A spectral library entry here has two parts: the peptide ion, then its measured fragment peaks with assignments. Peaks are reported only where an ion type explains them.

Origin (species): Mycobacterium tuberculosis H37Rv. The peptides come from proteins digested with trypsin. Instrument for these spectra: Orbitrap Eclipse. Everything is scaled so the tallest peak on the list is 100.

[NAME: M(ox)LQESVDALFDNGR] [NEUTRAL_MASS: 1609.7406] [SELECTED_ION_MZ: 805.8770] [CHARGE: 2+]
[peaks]
| 120.081 | 67.2 | imm F
| 175.118 | 70.8 | y(1)
| 197.129 | 37.7 | b(2)-CH4SO
| 232.140 | 20.2 | y(2)
| 233.132 | 98.1 | a(2)
| 261.128 | 40.0 | b(2)
| 325.187 | 24.4 | b(3)-CH4SO
| 346.185 | 46.6 | y(3)
| 389.187 | 41.4 | b(3)
| 461.212 | 21.1 | y(4)
| 518.225 | 18.5 | b(4)
| 608.279 | 55.2 | y(5)
| 721.364 | 27.9 | y(6)
| 792.403 | 52.7 | y(7)
| 907.423 | 82.4 | y(8)
| 1006.493 | 61.3 | y(9)
| 1093.527 | 100.0 | y(10)
| 1222.567 | 80.7 | y(11)
| 1333.605 | 27.6 | y(12)-NH3
| 1334.602 | 35.8 | y(12)-NH3 M+1
| 1350.623 | 28.2 | y(12)
| 1351.637 | 37.1 | y(12) M+1
//
Posterior probability: 99%

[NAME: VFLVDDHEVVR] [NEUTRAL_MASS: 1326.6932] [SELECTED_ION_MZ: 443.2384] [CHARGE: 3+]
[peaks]
| 110.071 | 7.9 | imm H
| 120.081 | 100.0 | imm F
| 158.092 | 5.6 | y(1)-NH3
| 175.119 | 26.6 | y(1)
| 185.165 | 43.2 | int. LV-CO
| 213.160 | 9.7 | int. LV
| 219.149 | 62.5 | a(2)
| 233.165 | 36.4 | int. FL-CO
| 247.144 | 17.5 | b(2)
| 253.092 | 4.5 | int. DH
| 261.160 | 18.2 | int. FL
| 274.188 | 4.8 | y(2)
| 320.183 | 27.3 | y(5)++
| 328.187 | 3.4 | int. LVD
| 368.119 | 5.1 | int. DDH
| 368.692 | 6.8 | y(6)-H2O++
| 373.256 | 17.4 | y(3)
| 377.696 | 27.8 | y(6)++
| 426.202 | 8.8 | y(7)-H2O++
| 435.210 | 48.1 | y(7)++
| 475.740 | 7.9 | y(8)-H2O++
| 484.744 | 64.6 | y(8)++
| 497.164 | 6.2 | int. DDHE
| 502.299 | 37.0 | y(4)
| 532.277 | 5.4 | y(9)-H2O++
| 541.286 | 35.2 | y(9)++
| 614.823 | 10.6 | y(10)++
| 639.357 | 53.9 | y(5)
| 754.383 | 27.9 | y(6)
| 851.395 | 4.4 | y(7)-H2O
| 852.391 | 5.1 | y(7)-NH3
| 869.410 | 91.6 | y(7)
| 968.478 | 42.7 | y(8)
//
Posterior probability: 99%